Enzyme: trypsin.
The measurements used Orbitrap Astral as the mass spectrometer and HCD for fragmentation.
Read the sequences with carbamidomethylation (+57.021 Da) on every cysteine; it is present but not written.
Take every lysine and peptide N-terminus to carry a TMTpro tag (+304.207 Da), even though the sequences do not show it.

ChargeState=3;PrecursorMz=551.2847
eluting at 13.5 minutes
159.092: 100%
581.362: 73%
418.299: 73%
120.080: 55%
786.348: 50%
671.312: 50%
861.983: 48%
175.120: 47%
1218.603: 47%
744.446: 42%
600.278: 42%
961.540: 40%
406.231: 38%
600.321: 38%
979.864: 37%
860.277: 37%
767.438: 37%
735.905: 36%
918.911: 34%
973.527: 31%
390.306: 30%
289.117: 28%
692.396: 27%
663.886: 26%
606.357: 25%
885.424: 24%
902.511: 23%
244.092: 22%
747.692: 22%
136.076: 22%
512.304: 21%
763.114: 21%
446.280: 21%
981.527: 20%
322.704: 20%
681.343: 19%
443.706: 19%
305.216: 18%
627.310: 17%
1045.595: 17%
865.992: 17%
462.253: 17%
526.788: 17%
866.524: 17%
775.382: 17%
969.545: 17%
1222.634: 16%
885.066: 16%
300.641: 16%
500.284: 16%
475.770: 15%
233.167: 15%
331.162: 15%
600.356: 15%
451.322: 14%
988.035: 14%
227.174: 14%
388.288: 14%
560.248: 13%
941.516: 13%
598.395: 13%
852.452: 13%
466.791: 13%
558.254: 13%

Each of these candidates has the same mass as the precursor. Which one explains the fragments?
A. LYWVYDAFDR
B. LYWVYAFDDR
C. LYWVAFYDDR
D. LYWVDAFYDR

The answer is LYWVDAFYDR, option D.

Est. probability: 99%
Matched peaks: 120.080 [immonium F], 136.076 [immonium Y], 159.092 [immonium W], 175.120 [y1], 300.641 [y4(2+)], 305.216 [intact tag], 390.306 [a1], 418.299 [b1], 581.362 [b2], 600.278 [y4], 671.312 [y5], 767.438 [b3], 786.348 [y6], 866.524 [b4], 885.424 [y7], 981.527 [b5]